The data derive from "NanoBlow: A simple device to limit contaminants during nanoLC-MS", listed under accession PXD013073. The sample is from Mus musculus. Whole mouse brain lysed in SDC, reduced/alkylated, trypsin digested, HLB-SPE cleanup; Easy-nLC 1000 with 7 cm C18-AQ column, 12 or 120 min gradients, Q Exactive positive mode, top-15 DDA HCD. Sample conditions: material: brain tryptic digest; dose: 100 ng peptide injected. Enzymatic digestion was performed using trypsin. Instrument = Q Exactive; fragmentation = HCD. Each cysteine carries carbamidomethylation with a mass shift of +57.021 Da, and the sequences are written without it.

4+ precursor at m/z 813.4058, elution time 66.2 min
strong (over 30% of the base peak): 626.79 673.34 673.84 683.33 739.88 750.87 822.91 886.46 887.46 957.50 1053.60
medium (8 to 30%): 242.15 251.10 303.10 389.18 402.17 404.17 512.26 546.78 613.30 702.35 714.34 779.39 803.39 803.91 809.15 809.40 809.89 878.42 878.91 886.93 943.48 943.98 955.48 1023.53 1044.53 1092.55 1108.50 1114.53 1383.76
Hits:
- RGEIEELQHCLLQSGPPPADHPEAAETLR - 90%
Monoisotopic mass: 3249.5837 Da | Precursor mass error: +3.2 ppm | Intensity explained: 59% | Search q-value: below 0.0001 | Measured neutral mass: 3249.594 Da | Residues the ladder does not order: R1-E6, L7-Q8, P17-D20, P22-R29
Peak annotations: 242.15 internal LQ, 512.26 y9++, 546.78 b9++, 626.79 b10++, 683.33 b11++, 702.35 y13++, 714.34 b6, 739.88 b12++, 750.87 y14++, 779.39 y15++, 803.91 b13++, 809.15 parent-NH3++++, 809.40 b7-H2O, 822.91 y16++, 878.42 y17-NH3++, 878.91 y17-NH3++ iso1, 886.46 y8, 886.93 y17++, 887.46 y8 iso1, 943.48 y18++, 943.98 y18++ iso1, 955.48 b8, 1023.53 y9, 1092.55 b9, 1114.53 b20++